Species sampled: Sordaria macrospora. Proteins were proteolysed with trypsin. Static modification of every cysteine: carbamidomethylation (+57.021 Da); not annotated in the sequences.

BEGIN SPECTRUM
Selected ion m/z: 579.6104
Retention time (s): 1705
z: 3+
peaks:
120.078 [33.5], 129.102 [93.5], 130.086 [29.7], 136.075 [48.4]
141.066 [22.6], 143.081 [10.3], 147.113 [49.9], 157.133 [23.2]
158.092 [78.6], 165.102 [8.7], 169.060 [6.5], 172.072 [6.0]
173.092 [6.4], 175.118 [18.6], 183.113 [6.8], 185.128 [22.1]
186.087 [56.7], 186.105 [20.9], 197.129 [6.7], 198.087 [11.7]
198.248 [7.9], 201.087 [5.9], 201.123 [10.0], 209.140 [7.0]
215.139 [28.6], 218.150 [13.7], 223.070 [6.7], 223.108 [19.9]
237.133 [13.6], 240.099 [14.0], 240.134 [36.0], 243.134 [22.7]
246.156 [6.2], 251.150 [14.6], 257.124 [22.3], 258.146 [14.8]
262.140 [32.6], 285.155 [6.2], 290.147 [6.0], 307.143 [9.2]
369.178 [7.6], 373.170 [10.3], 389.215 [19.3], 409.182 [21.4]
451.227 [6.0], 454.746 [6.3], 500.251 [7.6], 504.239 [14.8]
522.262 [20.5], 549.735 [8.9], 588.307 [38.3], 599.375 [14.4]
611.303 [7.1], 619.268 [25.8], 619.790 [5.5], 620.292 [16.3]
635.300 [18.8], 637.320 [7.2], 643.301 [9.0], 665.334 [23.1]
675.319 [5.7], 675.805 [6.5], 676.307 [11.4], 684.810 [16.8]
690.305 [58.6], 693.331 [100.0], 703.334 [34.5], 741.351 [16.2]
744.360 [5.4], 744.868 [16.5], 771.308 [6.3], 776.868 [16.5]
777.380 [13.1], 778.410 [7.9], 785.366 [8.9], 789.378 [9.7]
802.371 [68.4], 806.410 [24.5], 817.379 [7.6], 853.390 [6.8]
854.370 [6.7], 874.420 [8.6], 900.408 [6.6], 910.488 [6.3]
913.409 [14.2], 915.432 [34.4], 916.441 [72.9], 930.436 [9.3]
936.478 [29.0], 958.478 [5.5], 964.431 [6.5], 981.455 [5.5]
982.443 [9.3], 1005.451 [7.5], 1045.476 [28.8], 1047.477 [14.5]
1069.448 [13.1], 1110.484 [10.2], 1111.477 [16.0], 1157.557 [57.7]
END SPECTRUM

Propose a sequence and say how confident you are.
NAALEKEQAM[+15.9949]IMEDK
How sure: 95%

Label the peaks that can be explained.
129.102: y1-H2O | 158.092: a2 | 186.087: b2 | 147.113: y1 | 262.140: y2 | 130.086: y1-NH3 | 257.124: b3 | 635.300: y5 | 240.099: b3-NH3 | 373.170: y3-H2O | 1110.484: y9 | 789.378: y7-CH4SO | 853.390: y7 | 169.060: b2-NH3 | 675.805: y11-NH3++ | 619.790: y10++
Further peaks fit a co-eluting peptide: HVGDLGNLETDAQGNAK [z=3] - 218.150: y2 | 237.133: b2 | 389.215: y4 | 409.182: b4 | 588.307: y6 | 693.331: b7 | 703.334: y7 | 806.410: b8